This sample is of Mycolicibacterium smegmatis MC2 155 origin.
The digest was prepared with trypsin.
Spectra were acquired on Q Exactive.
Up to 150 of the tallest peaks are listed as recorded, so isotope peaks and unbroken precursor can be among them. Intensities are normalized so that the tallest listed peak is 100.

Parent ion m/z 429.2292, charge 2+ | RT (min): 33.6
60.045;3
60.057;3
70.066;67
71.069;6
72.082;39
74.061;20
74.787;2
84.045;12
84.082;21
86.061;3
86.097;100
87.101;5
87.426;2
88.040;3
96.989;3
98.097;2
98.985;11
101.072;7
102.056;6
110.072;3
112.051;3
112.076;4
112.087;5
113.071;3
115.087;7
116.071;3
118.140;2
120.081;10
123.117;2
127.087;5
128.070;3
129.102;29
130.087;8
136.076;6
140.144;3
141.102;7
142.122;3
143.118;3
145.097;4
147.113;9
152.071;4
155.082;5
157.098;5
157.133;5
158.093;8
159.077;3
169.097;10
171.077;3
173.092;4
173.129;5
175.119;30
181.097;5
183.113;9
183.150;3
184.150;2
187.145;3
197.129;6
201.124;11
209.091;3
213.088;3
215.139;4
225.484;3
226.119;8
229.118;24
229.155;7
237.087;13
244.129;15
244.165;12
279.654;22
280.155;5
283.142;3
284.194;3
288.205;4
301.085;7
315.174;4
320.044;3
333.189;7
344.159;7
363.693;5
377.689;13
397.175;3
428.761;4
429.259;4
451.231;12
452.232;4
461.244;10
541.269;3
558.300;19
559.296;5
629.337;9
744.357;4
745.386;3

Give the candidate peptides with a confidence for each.
LDAPQGTR (99%)

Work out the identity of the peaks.
175.119 (y1) | 333.189 (y3) | 461.244 (y4) | 558.300 (y5) | 279.654 (y5^2) | 629.337 (y6) | 315.174 (y6^2) | 744.357 (y7) | 229.118 (b2) | 158.093 (y1-NH3) | 541.269 (y5-NH3) | 201.124 (a2) | 141.102 (internal-AP-CO) | 159.077 (internal-GT) | 169.097 (internal-AP) | 226.119 (internal-PQ) | 283.142 (internal-PQG) | 70.066 (Imm-P) | 74.061 (Imm-T) | 84.045 (Imm-Q-NH3) | 86.097 (Imm-L/I) | 88.040 (Imm-D) | 101.072 (Imm-Q) | 112.087 (Imm-R-NH3) | 71.069 (Imm-P isotope) | 87.101 (Imm-L/I isotope) | 280.155 (y5^2 isotope)